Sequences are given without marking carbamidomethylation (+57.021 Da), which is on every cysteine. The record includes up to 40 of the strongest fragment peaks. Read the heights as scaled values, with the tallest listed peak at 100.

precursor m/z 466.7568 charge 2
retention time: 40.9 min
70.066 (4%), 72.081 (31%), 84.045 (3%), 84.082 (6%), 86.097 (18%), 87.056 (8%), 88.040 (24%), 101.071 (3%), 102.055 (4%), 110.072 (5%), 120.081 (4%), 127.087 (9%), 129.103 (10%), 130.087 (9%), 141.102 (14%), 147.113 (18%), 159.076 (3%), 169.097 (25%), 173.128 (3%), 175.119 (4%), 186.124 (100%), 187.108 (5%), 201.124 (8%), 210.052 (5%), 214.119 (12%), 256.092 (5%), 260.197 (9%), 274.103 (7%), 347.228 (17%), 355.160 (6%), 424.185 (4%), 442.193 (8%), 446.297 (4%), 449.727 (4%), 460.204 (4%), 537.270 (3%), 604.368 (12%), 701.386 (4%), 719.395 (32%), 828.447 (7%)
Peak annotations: 147.113 y1, 260.197 y2, 347.228 y3, 446.297 y4, 604.368 y6, 719.395 y7, 214.119 b2, 129.103 y1-H2O, 130.087 y1-NH3, 701.386 y7-H2O, 87.056 a1, 186.124 a2, 159.076 GT internal, 169.097 VS-H2O internal, 173.128 TV-CO internal, 187.108 VS internal, 201.124 TV internal, 256.092 DGT-H2O internal, 274.103 DGT internal, 72.081 immonium V, 84.082 immonium K-NH3, 86.097 immonium L/I, 88.040 immonium D
Ranked matches:
1. NVDGTVSIK (99%)
Molecular formula: C39H69N11O15
Calculated mass: 931.4975 Da
Taxon: Caenorhabditis elegans
Measured neutral mass: 931.499 Da
Residues the ladder does not order: N1-V2, G4-T5

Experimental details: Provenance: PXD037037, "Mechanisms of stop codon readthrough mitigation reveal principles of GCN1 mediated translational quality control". Species in the dataset: Caenorhabditis elegans and Homo sapiens. Digestion enzyme: trypsin. The spectra come from Q Exactive HF, and fragmentation was by HCD.